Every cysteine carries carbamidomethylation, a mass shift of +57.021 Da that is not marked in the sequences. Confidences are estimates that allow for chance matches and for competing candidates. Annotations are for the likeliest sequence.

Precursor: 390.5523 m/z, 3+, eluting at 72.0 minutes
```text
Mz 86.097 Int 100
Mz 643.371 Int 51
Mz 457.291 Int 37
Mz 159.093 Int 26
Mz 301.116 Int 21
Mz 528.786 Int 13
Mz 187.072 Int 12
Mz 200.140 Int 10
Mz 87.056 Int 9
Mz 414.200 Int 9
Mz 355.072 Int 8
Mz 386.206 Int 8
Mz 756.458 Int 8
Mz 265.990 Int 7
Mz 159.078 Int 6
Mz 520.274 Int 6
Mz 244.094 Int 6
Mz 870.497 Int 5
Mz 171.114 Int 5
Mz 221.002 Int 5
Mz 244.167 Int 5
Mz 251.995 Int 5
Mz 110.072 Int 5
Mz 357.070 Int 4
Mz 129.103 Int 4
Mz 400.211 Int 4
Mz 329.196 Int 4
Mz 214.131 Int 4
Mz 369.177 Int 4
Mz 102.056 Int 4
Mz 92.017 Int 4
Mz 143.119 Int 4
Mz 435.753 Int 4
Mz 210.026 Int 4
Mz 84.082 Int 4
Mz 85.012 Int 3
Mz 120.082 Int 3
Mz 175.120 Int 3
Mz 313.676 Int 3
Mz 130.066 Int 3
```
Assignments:
* 244.167 = y2 +PK
* 457.291 = y4 +GR
* 643.371 = y5 +W
* 756.458 = y6 +I
* 870.497 = y7 +N
* 435.753 = y7²⁺
* 528.786 = y9²⁺ +GE
* 171.114 = b2 +LG
* 414.200 = b4 +EN
* 129.103 = y1-H2O
* 313.676 = y5-NH3²⁺
* 520.274 = y9-NH3²⁺
* 143.119 = a2
* 386.206 = a4
* 159.078 = int(GE-CO)
* 187.072 = int(GE)
* 214.131 = int(GR)
* 244.094 = int(EN)
* 301.116 = int(GEN)
* 400.211 = int(WGR)
* 84.082 = imm. K-NH3
* 86.097 = imm. L/I
* 87.056 = imm. N
* 102.056 = imm. E
* 159.093 = imm. W
Match: LGENIWGRPK [secure, 99%]
Mass error: -0.2 ppm
Residues whose order the peaks leave open: G7-R8, P9-K10

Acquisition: The proteins were cleaved with trypsin. For these measurements the instrument was Q Exactive.